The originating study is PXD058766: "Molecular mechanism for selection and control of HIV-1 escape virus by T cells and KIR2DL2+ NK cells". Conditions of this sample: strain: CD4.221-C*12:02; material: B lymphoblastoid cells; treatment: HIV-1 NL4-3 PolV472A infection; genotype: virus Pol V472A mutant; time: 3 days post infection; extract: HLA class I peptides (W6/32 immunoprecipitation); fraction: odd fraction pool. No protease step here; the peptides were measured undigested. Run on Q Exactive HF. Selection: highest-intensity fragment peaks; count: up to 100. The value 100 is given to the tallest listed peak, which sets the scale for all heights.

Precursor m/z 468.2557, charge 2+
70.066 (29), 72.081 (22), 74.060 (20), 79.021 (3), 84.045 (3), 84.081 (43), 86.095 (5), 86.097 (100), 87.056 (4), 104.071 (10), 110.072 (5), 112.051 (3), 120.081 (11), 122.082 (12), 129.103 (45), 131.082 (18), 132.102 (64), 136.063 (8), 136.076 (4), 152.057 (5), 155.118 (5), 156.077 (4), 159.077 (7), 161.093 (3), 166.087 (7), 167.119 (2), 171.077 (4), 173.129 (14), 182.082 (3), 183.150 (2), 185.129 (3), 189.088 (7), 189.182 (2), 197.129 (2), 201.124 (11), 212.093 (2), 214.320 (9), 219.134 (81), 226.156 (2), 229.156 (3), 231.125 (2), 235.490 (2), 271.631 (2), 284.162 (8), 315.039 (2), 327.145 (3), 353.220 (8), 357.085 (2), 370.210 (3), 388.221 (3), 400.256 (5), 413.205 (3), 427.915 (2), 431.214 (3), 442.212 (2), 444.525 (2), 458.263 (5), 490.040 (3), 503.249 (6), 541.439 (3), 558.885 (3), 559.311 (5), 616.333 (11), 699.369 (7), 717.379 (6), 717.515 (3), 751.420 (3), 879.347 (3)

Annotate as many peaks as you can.
y1 132.102 | y2 219.134 | b2 159.077 | b4 388.221 | b5 503.249 | b6 616.333 | b7 717.379 | y2-H2O 201.124 | b4-H2O 370.210 | b7-H2O 699.369 | a2 131.082 | internal-TS-CO 161.093 | internal-TS-H2O 171.077 | internal-TS 189.088 | internal-TDLT 431.214 | internal-KTDL 458.263 | immonium T 74.060 | immonium K-NH3 84.081 | immonium L/I 86.097

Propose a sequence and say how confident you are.
1. SAKTDLTSL - 0.99

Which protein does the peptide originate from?
G protein-regulated inducer of neurite outgrowth 1 (GPRIN1, Q7Z2K8, Homo sapiens), residues 397 to 405.